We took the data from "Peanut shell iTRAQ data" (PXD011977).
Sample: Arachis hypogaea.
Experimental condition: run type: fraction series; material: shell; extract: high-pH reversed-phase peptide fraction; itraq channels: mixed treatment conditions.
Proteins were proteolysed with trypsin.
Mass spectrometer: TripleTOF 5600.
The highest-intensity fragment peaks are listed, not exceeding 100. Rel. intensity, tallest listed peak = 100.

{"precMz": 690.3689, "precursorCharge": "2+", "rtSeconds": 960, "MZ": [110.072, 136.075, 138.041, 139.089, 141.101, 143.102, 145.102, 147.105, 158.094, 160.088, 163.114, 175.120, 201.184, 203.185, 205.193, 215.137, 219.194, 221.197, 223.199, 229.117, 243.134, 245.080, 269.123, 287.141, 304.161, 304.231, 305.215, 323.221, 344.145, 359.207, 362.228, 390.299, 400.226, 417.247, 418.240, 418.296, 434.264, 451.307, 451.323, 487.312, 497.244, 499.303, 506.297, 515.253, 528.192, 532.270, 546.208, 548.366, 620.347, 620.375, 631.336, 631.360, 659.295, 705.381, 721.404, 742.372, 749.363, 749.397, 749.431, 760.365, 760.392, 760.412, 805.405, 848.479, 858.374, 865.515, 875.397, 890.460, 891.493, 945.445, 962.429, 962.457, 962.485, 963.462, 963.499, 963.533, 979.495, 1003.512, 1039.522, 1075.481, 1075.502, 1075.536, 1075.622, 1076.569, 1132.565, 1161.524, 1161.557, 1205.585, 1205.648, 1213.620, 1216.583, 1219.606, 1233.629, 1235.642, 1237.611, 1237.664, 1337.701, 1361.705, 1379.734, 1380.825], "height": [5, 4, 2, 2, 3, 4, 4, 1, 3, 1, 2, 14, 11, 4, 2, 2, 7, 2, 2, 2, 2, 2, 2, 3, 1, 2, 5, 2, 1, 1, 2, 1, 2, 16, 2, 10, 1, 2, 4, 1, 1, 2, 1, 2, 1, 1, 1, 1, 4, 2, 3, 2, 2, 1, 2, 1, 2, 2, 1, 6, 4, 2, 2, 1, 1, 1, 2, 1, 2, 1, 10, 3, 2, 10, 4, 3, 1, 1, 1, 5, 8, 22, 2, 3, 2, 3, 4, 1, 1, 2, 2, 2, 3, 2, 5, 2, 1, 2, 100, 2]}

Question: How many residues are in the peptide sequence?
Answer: 9 residues in total.

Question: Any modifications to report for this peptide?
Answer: Yes, as follows: an iTRAQ 8-plex tag on the N-terminus.

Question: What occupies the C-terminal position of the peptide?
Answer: R, arginine.

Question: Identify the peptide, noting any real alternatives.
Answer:
1. (itraq8)-LSDEVDLER	99%

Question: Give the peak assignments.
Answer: 175.120 -> y1 | 304.161 -> y2 | 417.247 -> y3 | 532.270 -> y4 | 631.336 -> y5 | 760.392 -> y6 | 875.397 -> y7 | 962.429 -> y8 | 418.296 -> b1 | 620.347 -> b3 | 749.397 -> b4 | 848.479 -> b5 | 963.499 -> b6 | 1076.569 -> b7 | 158.094 -> y1-NH3 | 400.226 -> y3-NH3 | 515.253 -> y4-NH3 | 742.372 -> y6-H2O | 858.374 -> y7-NH3 | 487.312 -> b2-H2O | 390.299 -> a1 | 721.404 -> a4 | 1379.734 -> precursor | 344.145 -> internal DEV

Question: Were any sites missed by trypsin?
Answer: It has none.

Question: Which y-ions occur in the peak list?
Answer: y1, y2, y3, y4, y5, y6, y7 and y8.

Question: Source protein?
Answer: dolichol kinase (Ahy_B03g066409, A0A445A3Z4), residues 599 to 607; it is shared, with other genes numbering 2.